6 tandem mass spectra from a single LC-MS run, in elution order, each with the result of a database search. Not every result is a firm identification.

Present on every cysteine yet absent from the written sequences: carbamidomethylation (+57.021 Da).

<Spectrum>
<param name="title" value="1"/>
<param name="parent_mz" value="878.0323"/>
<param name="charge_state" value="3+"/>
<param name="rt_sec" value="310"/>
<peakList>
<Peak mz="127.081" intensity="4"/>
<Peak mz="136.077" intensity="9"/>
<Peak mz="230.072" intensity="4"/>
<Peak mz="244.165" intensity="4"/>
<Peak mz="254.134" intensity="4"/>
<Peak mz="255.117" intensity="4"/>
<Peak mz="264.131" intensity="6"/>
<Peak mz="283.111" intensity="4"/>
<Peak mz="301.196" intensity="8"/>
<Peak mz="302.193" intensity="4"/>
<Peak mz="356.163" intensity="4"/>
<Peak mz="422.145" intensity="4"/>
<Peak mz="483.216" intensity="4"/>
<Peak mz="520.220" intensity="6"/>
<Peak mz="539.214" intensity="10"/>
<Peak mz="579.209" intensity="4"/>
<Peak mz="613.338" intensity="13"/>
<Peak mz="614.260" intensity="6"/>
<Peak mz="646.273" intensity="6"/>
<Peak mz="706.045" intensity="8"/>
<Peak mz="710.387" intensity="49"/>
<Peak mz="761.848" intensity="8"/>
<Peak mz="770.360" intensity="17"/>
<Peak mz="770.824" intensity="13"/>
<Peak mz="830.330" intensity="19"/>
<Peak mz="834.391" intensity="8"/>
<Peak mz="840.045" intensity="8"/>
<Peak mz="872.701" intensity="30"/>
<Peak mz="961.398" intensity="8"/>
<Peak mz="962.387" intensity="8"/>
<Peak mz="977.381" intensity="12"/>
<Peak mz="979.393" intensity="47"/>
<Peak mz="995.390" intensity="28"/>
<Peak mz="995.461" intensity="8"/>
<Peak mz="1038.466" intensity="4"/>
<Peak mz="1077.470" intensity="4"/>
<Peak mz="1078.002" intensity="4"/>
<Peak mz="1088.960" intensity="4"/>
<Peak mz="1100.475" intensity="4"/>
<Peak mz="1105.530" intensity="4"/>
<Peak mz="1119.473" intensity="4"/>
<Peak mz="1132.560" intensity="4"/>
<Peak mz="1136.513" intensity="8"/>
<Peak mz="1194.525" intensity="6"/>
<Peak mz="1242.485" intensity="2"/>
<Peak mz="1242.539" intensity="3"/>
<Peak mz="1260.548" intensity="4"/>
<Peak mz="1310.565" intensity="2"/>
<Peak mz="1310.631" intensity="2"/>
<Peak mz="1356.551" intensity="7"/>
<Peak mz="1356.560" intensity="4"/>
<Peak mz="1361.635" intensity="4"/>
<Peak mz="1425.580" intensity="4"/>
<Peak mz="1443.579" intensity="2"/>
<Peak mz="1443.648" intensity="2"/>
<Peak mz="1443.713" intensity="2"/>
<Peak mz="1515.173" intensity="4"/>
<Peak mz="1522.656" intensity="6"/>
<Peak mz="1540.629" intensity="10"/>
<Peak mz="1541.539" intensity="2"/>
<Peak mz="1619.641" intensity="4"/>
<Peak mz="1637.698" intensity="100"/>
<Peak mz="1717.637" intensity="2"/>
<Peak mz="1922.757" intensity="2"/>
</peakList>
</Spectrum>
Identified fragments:
mz,ion
1637.70,y17
710.39,y8
995.39,b11
770.36,y17-H3PO4²⁺
770.82,y16²⁺
613.34,y7
977.38,b11-H2O
1540.63,y16
136.08,Y immonium
834.39,y19-H3PO4²⁺
1356.55,y14
244.17,y2
283.11,a2
422.15,b3-NH3
1038.47,y12-H3PO4
1088.96,y25-NH3²⁺
1425.58,y15-H2O
1443.58,y15
First choice: M[Oxidation]YQGGAGGEGAPPSYGGSDS[Phospho]PPSGAGPK (toss-up); or M[Oxidation]YQGGAGGEGAPPSYGGS[Phospho]DSPPSGAGPK (long shot)
Positional isomers that this scan does not fully resolve.

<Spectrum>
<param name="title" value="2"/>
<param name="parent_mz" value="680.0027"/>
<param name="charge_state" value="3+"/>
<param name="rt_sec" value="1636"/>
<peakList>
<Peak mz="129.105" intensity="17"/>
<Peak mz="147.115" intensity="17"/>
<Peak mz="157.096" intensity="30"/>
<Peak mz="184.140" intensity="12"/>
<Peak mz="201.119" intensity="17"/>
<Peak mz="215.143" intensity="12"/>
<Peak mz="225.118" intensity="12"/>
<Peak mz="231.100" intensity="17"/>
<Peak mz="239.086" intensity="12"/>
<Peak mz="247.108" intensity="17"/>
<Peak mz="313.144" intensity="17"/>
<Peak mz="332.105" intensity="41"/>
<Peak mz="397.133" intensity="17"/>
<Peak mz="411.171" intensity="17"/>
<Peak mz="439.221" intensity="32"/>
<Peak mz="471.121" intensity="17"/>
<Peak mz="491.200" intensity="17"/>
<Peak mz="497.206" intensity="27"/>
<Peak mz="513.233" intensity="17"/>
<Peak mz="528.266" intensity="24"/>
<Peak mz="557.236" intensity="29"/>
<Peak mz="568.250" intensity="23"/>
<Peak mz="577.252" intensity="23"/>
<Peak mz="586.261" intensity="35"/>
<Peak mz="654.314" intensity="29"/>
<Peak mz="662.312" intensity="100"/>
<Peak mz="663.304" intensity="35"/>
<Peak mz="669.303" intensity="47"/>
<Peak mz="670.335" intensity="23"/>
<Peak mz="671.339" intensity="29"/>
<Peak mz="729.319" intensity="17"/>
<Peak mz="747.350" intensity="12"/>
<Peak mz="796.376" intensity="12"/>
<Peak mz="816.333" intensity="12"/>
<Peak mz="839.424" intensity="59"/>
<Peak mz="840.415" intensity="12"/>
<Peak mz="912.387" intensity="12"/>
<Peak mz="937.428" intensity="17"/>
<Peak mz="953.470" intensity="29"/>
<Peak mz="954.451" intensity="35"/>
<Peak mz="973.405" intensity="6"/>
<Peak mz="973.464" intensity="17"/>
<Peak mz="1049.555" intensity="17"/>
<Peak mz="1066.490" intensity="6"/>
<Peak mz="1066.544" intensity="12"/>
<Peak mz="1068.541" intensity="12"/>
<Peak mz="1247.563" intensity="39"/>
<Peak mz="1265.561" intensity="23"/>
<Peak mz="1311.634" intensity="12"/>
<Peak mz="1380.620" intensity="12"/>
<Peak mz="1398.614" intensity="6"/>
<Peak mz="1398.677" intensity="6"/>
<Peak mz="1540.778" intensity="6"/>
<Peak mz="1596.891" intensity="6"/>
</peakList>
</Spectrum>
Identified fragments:
mz,ion
839.42,y7
669.30,y5
954.45,b9-H2O
439.22,y3
157.10,b2
953.47,y8
528.27,b5
568.25,y4
129.11,a2
147.12,y1
747.35,y13-NH3²⁺
1066.54,y9
1380.62,y12-NH3
First choice: GVEEIISEDLNGLTEYEK (near certain)
Molecular formula: C88H140N20O35
Residues the ladder does not order: G1-V2, E3-I5, I6-D9, G12-L13, Y16-E17

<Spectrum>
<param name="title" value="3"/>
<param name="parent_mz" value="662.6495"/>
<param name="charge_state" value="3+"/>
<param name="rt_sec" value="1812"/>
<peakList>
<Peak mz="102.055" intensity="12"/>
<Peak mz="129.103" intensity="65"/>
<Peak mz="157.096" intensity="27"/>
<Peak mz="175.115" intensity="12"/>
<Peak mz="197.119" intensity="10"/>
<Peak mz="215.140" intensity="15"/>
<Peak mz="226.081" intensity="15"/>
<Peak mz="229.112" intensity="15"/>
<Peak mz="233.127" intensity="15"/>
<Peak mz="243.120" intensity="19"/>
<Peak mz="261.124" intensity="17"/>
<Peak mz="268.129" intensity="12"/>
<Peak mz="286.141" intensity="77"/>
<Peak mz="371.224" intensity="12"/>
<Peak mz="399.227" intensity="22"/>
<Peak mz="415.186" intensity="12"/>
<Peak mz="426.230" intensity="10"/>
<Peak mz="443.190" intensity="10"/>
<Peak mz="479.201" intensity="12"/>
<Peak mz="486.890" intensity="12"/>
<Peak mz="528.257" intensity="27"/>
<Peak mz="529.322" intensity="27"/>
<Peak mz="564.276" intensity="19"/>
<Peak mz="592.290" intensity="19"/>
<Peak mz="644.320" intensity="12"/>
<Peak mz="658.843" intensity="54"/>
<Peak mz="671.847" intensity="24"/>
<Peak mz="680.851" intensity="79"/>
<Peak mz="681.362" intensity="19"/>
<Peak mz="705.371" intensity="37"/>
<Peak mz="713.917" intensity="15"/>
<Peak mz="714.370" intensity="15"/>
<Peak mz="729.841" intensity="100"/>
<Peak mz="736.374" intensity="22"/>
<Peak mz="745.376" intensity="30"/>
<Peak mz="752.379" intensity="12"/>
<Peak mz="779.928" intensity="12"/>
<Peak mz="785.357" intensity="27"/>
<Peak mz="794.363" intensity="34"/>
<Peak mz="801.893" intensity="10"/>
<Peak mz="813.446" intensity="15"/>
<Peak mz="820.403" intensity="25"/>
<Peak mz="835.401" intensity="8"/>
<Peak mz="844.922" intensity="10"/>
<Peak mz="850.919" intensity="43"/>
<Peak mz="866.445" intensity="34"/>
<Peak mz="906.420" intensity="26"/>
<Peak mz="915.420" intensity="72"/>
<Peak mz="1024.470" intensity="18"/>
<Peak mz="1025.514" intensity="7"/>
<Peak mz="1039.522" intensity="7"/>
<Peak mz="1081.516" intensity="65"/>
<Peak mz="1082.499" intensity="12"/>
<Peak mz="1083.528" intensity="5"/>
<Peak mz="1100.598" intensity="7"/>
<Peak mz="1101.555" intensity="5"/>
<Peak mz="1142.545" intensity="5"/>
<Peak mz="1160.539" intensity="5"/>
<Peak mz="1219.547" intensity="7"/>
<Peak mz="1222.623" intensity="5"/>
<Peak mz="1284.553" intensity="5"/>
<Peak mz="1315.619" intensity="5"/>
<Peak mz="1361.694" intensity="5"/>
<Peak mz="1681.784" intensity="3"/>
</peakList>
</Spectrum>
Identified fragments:
mz,ion
729.84,y12²⁺
680.85,y12-H3PO4²⁺
286.14,b3
915.42,y15²⁺
129.10,a2
850.92,y14²⁺
866.45,y15-H3PO4²⁺
794.36,y13²⁺
745.38,y13-H3PO4²⁺
157.10,b2
529.32,y4
785.36,y13-H2O²⁺
528.26,b5
906.42,b16²⁺
399.23,b4
261.12,internal-PY
233.13,internal-PY-CO
813.45,y7-H3PO4
102.06,E immonium
268.13,b3-H2O
1100.60,y10-H3PO4
First choice: GVEIEPYSSLNTS[Phospho]PTRR (likely); or GVEIEPYSSLNT[Phospho]SPTRR (long shot)
Positional isomers that this scan does not fully resolve.

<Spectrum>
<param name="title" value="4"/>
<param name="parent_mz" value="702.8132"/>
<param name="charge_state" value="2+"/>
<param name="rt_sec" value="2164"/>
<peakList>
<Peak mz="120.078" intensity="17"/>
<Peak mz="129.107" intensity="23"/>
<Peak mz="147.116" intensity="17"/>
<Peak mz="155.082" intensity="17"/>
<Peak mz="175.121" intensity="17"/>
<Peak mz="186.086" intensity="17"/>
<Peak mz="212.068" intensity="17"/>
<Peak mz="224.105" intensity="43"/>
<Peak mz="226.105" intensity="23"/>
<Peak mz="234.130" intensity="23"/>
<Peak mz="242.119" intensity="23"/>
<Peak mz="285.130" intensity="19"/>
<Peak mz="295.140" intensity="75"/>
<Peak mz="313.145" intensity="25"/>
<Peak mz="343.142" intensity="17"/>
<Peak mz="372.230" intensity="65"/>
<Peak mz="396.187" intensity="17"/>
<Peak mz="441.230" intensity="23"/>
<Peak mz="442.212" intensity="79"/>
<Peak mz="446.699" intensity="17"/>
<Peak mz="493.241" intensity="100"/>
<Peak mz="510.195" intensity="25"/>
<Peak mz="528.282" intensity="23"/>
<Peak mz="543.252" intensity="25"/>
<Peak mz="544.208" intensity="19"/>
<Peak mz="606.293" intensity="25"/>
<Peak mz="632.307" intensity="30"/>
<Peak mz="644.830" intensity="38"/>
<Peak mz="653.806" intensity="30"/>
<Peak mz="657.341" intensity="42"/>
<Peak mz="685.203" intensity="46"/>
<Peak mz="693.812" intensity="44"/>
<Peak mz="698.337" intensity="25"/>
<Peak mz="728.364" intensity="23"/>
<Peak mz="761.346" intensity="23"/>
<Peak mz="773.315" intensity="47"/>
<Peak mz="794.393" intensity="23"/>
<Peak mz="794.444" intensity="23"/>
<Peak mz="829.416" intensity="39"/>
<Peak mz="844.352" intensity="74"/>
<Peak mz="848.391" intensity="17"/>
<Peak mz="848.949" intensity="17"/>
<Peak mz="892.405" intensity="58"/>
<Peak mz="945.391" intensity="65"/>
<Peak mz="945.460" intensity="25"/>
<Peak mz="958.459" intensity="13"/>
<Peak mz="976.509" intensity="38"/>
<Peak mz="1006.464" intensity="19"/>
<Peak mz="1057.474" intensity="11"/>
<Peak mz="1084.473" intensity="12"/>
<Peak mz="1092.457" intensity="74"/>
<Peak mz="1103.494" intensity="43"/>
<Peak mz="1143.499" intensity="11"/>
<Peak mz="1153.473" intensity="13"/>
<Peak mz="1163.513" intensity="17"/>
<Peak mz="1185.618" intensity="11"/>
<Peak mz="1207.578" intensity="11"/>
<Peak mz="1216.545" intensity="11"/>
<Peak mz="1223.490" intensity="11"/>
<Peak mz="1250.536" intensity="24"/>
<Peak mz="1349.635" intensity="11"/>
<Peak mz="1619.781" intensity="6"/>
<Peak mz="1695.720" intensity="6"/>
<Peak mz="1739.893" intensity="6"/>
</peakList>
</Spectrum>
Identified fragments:
mz,ion
442.21,b5-H2O
295.14,b4-H2O
844.35,y7
1092.46,y9
372.23,y3
945.39,y8
773.32,y6
693.81,prec-H2O²⁺
224.11,b3-H2O
632.31,b7
313.15,b4
543.25,b6-H2O
1250.54,y11
528.28,y5-H3PO4
761.35,b8-H2O
120.08,F immonium
155.08,b2
848.39,b9-H2O
1163.51,y10
First choice: GPSAFTAFSS[Phospho]PQK (very likely); or GPSAFTAFS[Phospho]SPQK (long shot)
Positional isomers that this scan does not fully resolve.
Molecular formula: C60H90N15O22P
Residues the ladder does not order: G1-P2, F8-S10, P11-K13

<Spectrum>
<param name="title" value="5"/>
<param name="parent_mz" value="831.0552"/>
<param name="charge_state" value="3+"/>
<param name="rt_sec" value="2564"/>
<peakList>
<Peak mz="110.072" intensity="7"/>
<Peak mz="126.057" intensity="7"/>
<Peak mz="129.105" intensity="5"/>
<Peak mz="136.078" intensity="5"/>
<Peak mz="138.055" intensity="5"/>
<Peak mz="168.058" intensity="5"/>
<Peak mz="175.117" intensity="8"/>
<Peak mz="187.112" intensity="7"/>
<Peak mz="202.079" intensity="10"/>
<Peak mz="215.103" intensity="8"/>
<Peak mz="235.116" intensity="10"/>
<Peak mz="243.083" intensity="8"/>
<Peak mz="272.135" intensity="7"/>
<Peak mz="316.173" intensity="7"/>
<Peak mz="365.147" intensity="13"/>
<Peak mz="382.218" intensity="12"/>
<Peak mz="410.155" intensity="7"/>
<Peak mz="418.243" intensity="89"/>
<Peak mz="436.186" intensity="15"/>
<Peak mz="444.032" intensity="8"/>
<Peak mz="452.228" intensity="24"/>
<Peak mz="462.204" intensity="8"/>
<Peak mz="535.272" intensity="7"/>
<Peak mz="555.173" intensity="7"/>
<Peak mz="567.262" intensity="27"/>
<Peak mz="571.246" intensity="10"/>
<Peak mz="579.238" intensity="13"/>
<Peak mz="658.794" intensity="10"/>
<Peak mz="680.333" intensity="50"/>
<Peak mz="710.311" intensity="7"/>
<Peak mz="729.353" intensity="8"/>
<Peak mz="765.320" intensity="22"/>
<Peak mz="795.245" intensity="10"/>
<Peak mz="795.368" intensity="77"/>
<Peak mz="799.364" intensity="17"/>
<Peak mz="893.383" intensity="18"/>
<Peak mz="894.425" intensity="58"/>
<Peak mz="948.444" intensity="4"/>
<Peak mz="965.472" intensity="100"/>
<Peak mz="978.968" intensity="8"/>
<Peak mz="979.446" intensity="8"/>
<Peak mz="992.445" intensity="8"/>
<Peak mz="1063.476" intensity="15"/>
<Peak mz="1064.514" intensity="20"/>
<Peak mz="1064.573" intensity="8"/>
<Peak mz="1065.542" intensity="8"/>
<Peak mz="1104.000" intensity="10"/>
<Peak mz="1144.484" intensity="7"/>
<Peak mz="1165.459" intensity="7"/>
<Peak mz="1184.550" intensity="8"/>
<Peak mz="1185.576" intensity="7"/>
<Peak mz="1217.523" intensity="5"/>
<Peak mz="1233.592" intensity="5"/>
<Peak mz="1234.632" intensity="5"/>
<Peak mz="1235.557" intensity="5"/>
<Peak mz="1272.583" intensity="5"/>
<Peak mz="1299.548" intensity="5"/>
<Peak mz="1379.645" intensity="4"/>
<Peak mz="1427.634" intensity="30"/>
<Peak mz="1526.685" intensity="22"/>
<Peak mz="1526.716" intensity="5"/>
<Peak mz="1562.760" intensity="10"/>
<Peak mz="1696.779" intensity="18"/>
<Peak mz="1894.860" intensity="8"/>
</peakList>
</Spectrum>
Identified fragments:
mz,ion
965.47,y8
795.37,y6
894.43,y7
680.33,y5
1427.63,b13
567.26,y4
452.23,y3
1526.69,b14
1696.78,b16
799.36,b15²⁺
436.19,b4
365.15,b3
202.08,b2
175.12,y1
215.10,internal-VD
978.97,y17²⁺
1184.55,b11
272.14,y2-NH3
110.07,H immonium
136.08,Y immonium
1299.55,b12
948.44,y8-NH3
First choice: NSYAVPHSEQADQVAVDIDYNR (near certain)
Molecular formula: C106H159N31O39
Residues the ladder does not order: N1-S2, P6-A11, Y20-N21

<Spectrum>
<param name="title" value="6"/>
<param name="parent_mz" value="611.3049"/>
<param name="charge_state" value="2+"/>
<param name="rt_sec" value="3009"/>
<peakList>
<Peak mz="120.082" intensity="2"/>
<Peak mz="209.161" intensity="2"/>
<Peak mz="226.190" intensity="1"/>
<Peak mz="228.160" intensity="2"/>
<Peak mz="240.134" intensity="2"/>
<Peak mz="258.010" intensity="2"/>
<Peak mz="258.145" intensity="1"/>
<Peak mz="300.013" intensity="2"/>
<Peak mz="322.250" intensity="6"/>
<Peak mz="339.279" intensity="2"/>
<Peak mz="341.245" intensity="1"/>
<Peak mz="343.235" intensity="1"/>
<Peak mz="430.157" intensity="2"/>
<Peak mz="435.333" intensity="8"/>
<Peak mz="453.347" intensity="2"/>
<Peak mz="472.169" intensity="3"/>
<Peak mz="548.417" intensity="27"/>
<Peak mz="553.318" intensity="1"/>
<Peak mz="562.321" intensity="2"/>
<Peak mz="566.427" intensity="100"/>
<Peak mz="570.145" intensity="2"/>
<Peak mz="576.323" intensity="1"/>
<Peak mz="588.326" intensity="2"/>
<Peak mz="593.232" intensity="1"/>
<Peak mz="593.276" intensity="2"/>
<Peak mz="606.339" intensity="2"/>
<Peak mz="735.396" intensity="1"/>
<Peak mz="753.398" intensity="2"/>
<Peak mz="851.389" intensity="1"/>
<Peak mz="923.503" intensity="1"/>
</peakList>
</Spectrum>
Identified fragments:
mz,ion
753.40,y6-H3PO4
606.34,y5-H3PO4
562.32,prec-H3PO4²⁺
240.13,b3-H2O
120.08,F immonium
923.50,y8-H3PO4
851.39,y6
258.15,b3
First choice: LSGLFSS[Phospho]FKR (toss-up); or LSGLFS[Phospho]SFKR (toss-up)
Positional isomers that this scan does not fully resolve.

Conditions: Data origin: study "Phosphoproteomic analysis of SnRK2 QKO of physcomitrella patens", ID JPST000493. Experimental condition: organism: Physcomitrella patens. Digestion was done with trypsin. Tandem mass spectra were obtained on TripleTOF 5600.